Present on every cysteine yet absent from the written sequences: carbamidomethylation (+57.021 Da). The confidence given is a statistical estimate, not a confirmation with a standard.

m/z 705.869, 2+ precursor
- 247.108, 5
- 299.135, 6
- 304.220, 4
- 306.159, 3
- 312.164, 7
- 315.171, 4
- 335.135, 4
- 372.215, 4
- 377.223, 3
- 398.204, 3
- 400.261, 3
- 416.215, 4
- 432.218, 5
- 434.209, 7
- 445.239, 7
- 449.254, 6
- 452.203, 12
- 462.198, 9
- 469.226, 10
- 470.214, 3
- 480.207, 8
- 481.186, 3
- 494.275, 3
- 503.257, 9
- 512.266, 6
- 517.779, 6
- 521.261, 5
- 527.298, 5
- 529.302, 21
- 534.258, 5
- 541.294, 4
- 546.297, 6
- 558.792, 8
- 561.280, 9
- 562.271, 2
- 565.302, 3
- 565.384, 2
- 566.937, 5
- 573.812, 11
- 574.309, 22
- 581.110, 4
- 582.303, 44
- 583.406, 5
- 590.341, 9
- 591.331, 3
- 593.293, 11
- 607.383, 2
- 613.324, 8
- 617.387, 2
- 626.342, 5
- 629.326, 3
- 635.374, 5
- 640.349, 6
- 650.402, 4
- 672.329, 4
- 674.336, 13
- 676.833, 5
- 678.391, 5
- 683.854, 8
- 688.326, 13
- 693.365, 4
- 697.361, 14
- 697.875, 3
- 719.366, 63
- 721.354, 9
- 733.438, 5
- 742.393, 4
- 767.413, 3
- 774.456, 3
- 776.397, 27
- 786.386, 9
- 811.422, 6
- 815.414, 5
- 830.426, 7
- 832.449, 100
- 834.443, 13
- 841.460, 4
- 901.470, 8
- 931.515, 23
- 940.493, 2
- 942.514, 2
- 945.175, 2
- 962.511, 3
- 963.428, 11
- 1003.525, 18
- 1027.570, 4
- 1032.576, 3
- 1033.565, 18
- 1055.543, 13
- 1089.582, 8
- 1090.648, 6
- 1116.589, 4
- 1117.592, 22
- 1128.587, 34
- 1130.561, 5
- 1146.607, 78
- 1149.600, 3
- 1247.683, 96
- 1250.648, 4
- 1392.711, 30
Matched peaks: 306.159 -> y2 +MR, 469.226 -> y3 +Y, 582.303 -> y4 +L, 719.366 -> y5 +H, 832.449 -> y6 +L, 931.515 -> y7 +V, 1032.576 -> y8 +T, 1089.582 -> y9 +G, 1146.607 -> y10 +G, 573.812 -> y10^2, 480.207 -> b5, 942.514 -> b9, 452.203 -> y3-17, 815.414 -> y6-17, 1128.587 -> y10-18, 565.302 -> y10-17^2, 247.108 -> b2-18, 462.198 -> b5-18, 811.422 -> b8-18, 697.361 -> parent-17^2, 527.298 -> internal LHLY
Leading candidate: YTGGTVLHLYMR
Probability: 99%
PTMs: none; Chemical formula: C64H99N17O17S; Calculated mass: 1409.7126 Da; Matched intensity: 41%; Bond coverage: 9 of 11; Protein match: Ribonucleoside triphosphate reductase (BKM63_19610, A0A1J7BN80); Position in protein: 626-637; Taxon: Flavobacterium johnsoniae; Measured neutral mass: 1409.723 Da

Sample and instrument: Material from Flavobacterium johnsoniae was analysed. The peptides result from digestion with trypsin. Mass spectrometer used: timsTOF Pro.